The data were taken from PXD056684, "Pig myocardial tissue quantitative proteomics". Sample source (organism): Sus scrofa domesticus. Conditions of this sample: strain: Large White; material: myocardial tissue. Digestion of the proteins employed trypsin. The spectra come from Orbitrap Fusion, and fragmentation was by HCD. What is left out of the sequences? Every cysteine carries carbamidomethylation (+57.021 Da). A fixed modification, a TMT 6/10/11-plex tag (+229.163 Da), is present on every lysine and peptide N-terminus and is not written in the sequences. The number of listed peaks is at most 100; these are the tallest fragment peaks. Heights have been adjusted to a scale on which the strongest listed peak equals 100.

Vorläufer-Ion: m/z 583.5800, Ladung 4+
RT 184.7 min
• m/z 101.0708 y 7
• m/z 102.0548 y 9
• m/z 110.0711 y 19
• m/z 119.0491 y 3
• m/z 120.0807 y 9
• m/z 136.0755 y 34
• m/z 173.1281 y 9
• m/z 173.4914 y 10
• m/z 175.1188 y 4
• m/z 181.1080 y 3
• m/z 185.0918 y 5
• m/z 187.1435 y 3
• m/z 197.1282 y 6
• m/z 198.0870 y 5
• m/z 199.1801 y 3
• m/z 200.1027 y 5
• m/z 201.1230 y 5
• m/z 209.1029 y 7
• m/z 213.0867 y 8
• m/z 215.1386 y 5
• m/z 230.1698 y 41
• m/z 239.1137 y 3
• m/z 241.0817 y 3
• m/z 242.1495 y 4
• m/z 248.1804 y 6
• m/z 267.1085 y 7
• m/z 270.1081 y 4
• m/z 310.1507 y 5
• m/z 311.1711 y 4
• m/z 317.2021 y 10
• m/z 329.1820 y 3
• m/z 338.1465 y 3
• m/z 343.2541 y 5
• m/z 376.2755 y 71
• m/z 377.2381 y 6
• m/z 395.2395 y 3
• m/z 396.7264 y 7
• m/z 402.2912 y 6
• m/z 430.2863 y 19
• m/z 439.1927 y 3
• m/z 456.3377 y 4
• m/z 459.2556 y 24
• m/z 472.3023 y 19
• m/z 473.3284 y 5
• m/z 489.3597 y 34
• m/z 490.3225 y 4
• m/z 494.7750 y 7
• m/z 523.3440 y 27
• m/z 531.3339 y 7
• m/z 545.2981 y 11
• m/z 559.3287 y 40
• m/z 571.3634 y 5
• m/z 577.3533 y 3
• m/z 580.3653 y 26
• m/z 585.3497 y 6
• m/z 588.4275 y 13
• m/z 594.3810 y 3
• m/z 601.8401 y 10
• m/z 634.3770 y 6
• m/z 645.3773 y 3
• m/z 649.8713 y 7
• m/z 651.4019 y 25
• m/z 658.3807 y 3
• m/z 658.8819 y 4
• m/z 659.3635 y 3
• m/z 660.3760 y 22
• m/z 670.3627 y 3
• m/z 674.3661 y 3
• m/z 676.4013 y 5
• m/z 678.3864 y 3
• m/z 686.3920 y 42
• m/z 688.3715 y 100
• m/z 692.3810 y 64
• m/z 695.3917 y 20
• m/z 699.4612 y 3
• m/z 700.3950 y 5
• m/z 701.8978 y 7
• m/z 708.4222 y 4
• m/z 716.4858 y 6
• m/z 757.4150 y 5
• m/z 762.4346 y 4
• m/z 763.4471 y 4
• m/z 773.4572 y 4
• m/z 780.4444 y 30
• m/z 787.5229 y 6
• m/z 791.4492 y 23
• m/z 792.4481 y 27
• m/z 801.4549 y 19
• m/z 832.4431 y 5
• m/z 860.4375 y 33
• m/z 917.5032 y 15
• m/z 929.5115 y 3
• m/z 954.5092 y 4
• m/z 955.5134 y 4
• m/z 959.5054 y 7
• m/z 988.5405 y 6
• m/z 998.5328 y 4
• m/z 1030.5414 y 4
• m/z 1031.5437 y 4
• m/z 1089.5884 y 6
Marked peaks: y1 +K (376.28), y2 +F (523.34), y3 +Q (651.40), y4 +E (780.44), y5 +H (917.50), y5++ (459.26), y6 +A (988.54), y6++ (494.78), y7 +T (1089.59), y7++ (545.30), y8++ +I (601.84), y9++ +L (658.38), y10++ +S (701.90), b1 +S (317.20), b2 +I (430.29), b3 +E (559.33), b4 +E (688.37), b5 +I (801.45), b6 +Q (929.51), y3-NH3 (634.38), y4-H2O (762.43), y9-NH3++ (649.87), y11-NH3++ (757.42), b4-H2O (670.36), b7-H2O (998.53), b13-NH3++ (832.44), a2 (402.29), a3 (531.33), a4 (660.38), a5 (773.46), SL-CO internal (173.13), AH-CO internal (181.11), IT-CO internal (187.14), IT-H2O internal (197.13), SL internal (201.12), AH internal (209.10), IT internal (215.14), HE-CO internal (239.11), IQ internal (242.15), HE internal (267.11), TAH internal (310.15), IQS-H2O internal (311.17), IQS internal (329.18), AHE internal (338.15), TAHE internal (439.19), Imm-Q (101.07), Imm-E (102.05), Imm-H (110.07), Imm-F (120.08), tag ion (230.17), y9++ iso1 (658.88)
Leading candidate: SIEEIQSLITAHEQFK
Match probability: 99%
Not ruled out: none
Calculated mass: 2330.2888 Da | Precursor error: +0.9 ppm | Intensity explained: 57% | Bond coverage: 15 of 15 | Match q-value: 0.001 | From protein: Actinin alpha 2 (ACTN2, A0A8D1QD64) | Location: 547-562 | Species: Sus scrofa | Measured neutral mass: 2330.291 Da | Cleavage: one end was not made by the enzyme